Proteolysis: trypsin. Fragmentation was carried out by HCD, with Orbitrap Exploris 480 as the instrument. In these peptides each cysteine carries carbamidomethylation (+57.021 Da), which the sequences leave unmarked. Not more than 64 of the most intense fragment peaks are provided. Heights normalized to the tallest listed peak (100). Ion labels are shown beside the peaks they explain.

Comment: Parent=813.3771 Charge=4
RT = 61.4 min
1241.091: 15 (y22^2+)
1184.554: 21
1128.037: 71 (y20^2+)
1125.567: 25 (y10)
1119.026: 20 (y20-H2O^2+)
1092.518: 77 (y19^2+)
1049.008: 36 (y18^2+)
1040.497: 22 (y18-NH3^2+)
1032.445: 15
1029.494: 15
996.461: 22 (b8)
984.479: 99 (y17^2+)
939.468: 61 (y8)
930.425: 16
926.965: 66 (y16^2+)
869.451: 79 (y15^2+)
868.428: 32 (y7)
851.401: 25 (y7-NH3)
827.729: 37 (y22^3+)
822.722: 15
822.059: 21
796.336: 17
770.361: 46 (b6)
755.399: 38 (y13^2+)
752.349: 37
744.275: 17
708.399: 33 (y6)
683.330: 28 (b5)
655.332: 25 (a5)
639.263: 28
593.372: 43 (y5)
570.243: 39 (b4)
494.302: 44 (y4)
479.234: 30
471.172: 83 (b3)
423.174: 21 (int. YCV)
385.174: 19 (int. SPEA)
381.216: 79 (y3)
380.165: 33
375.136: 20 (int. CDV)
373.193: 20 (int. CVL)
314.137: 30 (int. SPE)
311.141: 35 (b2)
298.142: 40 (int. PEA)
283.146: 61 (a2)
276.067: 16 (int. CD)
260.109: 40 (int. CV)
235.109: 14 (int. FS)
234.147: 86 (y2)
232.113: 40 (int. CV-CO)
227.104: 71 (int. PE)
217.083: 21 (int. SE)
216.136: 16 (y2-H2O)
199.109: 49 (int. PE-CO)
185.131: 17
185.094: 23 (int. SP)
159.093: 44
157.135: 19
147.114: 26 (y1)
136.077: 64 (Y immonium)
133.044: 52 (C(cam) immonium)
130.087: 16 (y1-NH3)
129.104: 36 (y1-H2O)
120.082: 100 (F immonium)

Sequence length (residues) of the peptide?
Peptide length = 28 residues.

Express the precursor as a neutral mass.
3249.479 Da; that is (m/z − 1.00728) times 4.

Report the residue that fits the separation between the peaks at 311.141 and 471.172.
For a gap of 160.031, the match is cysteine (C) with carbamidomethylation, with residue mass 160.031.

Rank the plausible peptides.
FYCVLSPEASEDDLN[+0.9840]RLDSVACDVLFSK (very likely)

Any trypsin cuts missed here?
1 skipped, after R16.

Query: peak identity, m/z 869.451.
m/z 869.451, ion y15^2+, the last 15 residues (LNRLDSVACDVLFSK), charge 2+.

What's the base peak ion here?
It is F immonium at m/z 120.082: the immonium ion of phenylalanine.

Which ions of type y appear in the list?
y1, y2, y3, y4, y5, y6, y7, y8, y10, y13, y15, y16, y17, y18, y19, y20 and y22.